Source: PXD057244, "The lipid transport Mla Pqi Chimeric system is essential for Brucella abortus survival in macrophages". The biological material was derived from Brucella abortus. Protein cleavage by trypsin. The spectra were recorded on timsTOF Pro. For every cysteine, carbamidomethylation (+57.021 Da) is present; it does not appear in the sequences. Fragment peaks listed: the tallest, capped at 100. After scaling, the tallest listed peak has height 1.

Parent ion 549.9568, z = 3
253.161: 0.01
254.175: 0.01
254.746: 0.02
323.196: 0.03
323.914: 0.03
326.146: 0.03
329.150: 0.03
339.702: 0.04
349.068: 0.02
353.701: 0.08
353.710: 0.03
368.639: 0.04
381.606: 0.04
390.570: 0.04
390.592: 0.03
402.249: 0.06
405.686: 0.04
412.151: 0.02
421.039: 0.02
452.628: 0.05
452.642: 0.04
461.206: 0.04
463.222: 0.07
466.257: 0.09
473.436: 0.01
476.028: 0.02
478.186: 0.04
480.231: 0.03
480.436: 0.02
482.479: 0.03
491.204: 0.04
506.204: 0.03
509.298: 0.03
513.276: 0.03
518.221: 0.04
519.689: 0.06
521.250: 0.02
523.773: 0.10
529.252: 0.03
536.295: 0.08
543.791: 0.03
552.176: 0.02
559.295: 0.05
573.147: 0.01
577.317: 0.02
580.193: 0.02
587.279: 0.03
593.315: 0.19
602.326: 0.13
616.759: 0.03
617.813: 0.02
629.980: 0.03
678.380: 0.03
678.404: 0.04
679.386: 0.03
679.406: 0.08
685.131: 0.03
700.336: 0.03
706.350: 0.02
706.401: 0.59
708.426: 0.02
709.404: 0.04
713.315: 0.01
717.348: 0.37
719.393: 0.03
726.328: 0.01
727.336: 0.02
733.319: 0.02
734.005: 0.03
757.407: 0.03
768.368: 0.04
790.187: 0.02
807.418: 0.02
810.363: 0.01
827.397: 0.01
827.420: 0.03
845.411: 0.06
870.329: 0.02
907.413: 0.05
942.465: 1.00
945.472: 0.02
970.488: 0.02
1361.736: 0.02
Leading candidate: IREHGLPQDAENLR
Confidence: confident, 99%
Elemental formula: C69H114N24O23; Error: -0.2 ppm; Bond coverage: 8 of 13; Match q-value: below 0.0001; Precursor neutral mass: 1646.849 Da
Matched peaks: 353.701: b6^2 | 402.249: y3 | 463.222: y8-NH3^2 | 466.257: b8^2 | 480.231: int(REHG) | 513.276: y4-H2O | 523.773: b9^2 | 536.295: b4 | 559.295: b10^2 | 593.315: b5 | 602.326: y5 | 678.404: a6 | 706.401: b6 | 717.348: y6 | 827.397: y7-H2O | 845.411: y7 | 942.465: y8